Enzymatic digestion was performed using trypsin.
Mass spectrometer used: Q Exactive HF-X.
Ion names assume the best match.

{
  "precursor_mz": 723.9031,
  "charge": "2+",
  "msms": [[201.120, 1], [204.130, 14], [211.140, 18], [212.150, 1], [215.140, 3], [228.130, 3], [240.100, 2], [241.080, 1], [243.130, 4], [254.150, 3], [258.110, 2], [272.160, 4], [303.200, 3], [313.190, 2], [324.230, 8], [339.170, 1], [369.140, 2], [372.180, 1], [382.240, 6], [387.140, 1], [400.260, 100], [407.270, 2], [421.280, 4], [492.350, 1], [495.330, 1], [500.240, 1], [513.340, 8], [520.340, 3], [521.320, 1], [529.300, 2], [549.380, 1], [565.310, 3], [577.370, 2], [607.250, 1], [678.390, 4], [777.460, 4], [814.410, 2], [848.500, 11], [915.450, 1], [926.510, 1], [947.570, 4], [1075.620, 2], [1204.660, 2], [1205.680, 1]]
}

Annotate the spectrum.
y5 (565.31) | y6 +I (678.39) | y7 +V (777.46) | y8 +A (848.50) | y9 +V (947.57) | y10 +Q (1075.62) | y11 +E (1204.66) | b2 +IE (243.13) | b3 +E (372.18) | b4 +Q (500.24) | a2 (215.14)

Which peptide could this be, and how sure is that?
IEEQVAVIYAGVR
Assignment confidence: confident

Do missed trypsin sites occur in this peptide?
There are none.

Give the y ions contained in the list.
y5, y6, y7, y8, y9, y10 and y11.